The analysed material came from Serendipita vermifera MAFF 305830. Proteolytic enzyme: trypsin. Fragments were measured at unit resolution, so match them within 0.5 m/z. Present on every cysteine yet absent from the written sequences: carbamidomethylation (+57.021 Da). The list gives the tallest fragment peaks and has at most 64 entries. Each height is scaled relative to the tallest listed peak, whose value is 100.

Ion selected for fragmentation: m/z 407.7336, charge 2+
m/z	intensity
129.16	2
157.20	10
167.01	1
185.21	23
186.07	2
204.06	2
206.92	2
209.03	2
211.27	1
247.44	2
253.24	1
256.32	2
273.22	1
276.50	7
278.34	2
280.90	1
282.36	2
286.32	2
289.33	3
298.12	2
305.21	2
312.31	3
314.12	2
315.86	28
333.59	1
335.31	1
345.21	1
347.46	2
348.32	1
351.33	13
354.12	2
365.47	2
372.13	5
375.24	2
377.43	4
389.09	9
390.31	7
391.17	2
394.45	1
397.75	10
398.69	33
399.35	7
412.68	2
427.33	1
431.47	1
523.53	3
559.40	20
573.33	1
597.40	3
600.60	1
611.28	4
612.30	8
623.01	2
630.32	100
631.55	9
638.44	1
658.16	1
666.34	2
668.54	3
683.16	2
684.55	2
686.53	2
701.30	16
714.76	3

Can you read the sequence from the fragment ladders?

The neutral mass is 813.453 Da for the 2+ precursor at m/z 407.7336.

y ions, from the C-terminus, starting at water plus a proton (19.018):
y(n) 559.40: +540.38 = a gap (residues unknown)
y(n) 630.32: +70.92 = A
y(n) 701.30: +70.98 = A
From the end of the y ladder to the whole peptide (MH+): 113.16 = L/I

The b series goes from the N-terminus, and its starting value is a proton (1.007):
b2 185.21: +184.20 = a gap that may be A + L/I, or P + S (this step gives no order)
b(n) 611.28: +426.07 = a gap (residues unknown)
b(n) 668.54: +57.26 = G
What is left from the last b ion to MH+ less water: 127.91 = K/Q

Given the precursor mass, the b ion at 611.28 and the y ion at 559.40 break bonds that are 355.21 apart: a gap (residues unknown)

The steps fix LAA<gap 355.21>G(K/Q), where a mass stands for residues that they leave open. Read L as L or I.

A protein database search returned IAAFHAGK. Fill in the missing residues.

355.21 Da is FHA, whose residues add up to 355.164.
Its calculated mass is 813.450 Da, and the precursor gives 813.453.

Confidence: 99%
Assigned peaks:
- 157.20: a2
- 185.21: b2
- 315.86: y6++
- 351.33: y7++
- 375.24: a4
- 398.69: p-H2O++
- 559.40: y5
- 611.28: b6
- 612.30: y6-H2O
- 630.32: y6
- 668.54: b7
- 701.30: y7